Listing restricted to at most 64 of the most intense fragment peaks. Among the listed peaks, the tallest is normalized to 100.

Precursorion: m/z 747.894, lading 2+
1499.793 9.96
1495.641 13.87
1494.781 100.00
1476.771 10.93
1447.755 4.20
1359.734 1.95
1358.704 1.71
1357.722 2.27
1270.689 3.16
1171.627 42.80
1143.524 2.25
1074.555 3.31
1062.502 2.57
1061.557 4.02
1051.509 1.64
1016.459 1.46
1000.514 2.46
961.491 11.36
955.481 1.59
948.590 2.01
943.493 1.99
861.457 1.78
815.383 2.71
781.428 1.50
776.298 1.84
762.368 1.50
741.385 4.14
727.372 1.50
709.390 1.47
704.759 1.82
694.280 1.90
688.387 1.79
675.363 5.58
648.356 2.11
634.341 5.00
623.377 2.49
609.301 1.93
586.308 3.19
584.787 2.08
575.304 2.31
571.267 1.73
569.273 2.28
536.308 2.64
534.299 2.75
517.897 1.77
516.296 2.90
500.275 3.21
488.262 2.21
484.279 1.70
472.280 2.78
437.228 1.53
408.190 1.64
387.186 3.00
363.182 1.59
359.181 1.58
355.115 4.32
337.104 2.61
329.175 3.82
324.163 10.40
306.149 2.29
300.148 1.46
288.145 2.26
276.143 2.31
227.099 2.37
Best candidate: HSVPLPTELSSEAK [very high, 99%]
Modifications: none
Share of listed intensity explained: 57%
Bond coverage: 7 of 13
From protein: MICOS complex subunit MIC27 (APOOL, Q6UXV4)
Position in protein: 219-232
Organism: Homo sapiens
Stretches of unproven order: P6-E8, L9-S10, S11-K14
Fragment matches: 324.163 b3, 516.296 b5-H2O, 534.299 b5, 586.308 y11 2+, 634.341 y6, 861.457 b8, 961.491 y9, 1061.557 b10, 1074.555 y10, 1171.627 y11, 1270.689 y12, 1357.722 y13, 1494.781 precursor

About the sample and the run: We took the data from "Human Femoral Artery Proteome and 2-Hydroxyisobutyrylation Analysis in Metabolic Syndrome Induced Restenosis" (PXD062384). The analysed material came from Homo sapiens. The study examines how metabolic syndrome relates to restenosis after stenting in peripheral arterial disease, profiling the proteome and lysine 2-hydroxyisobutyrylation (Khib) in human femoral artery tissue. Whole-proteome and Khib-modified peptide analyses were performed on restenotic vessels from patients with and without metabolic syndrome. enzyme=trypsin. The instrument used was timsTOF Pro. Multiply charged fragments may be listed at their singly charged m/z, since the data were charge-deconvoluted.